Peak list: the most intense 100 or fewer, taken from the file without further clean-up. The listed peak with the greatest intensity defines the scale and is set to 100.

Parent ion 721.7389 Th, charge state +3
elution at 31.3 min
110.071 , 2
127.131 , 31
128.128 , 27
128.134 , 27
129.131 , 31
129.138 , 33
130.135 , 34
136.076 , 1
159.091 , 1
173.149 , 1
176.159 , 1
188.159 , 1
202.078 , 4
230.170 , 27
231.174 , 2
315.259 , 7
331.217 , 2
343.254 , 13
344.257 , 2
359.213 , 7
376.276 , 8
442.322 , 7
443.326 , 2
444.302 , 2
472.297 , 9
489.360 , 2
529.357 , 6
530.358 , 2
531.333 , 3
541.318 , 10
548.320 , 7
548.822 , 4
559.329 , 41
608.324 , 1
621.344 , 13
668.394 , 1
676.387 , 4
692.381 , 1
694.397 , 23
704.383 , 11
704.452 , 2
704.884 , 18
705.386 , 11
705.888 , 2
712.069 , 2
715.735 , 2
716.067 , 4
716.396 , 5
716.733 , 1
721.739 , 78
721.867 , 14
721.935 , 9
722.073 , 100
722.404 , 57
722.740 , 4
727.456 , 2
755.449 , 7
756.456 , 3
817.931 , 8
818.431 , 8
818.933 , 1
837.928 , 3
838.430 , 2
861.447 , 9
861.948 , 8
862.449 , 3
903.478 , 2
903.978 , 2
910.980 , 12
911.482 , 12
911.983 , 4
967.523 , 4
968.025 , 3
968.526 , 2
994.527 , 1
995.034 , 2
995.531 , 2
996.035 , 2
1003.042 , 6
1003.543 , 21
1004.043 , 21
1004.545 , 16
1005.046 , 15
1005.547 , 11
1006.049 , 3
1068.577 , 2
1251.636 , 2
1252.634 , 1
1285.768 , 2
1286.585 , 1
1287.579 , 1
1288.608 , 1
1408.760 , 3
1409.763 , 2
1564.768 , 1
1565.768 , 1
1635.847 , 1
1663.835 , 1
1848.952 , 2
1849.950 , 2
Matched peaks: none
Top candidate: no reliable match
Observed mass: 2162.195 Da

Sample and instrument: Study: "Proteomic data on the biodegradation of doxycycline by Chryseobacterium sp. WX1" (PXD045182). The sample under study is from Chryseobacterium sp. P567. Sample details: strain: WX1; material: cells; time: 24 h; medium: doxycycline degradation medium. Peptides were produced with trypsin as the protease. Measured on Orbitrap Exploris 480 (HCD).